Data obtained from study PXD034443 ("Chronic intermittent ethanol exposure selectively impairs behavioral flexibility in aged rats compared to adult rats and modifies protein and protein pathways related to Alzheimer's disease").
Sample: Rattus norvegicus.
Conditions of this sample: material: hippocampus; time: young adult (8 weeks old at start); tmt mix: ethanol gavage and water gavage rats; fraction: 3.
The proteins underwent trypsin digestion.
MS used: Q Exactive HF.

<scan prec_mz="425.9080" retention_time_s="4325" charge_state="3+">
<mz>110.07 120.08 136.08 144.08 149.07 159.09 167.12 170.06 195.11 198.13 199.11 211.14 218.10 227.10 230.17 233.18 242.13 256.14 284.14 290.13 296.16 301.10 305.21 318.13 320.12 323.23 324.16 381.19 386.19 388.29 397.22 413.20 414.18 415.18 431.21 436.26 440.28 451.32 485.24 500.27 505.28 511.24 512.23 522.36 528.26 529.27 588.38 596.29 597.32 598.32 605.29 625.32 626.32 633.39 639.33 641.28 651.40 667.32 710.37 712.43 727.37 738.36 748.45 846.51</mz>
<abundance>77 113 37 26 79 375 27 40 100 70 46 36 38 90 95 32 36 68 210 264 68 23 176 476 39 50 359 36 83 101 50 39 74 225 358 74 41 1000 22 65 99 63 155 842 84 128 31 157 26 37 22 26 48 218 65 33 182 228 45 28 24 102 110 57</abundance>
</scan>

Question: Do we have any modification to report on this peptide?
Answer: Yes, record a TMTpro tag on K8.

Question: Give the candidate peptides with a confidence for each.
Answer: WMIPPEAK(+304.21) - 0.99

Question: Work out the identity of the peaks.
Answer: 159.09 is immonium W; 167.12 is int. PP-CO; 195.11 is int. PP; 199.11 is int. PE-CO; 211.14 is int. IP; 227.10 is int. PE; 290.13 is a2+; 305.21 is whole tag; 318.13 is b2+; 324.16 is int. PPE; 413.20 is b3-H2O+; 431.21 is b3+; 451.32 is y1+; 500.27 is a4+; 522.36 is y2+; 528.26 is b4+; 597.32 is a5+; 625.32 is b5+; 633.39 is y3-H2O+; 651.40 is y3+; 748.45 is y4+

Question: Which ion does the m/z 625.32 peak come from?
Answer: m/z 625.32 is b5+: the first 5 residues (WMIPP), charge 1+.

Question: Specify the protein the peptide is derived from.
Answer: Isocitrate dehydrogenase [NAD] subunit alpha, mitochondrial (Idh3a, Q99NA5), residues 78 to 85.

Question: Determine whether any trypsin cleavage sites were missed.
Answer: Zero.

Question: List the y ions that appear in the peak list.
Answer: y1, y2, y3 and y4.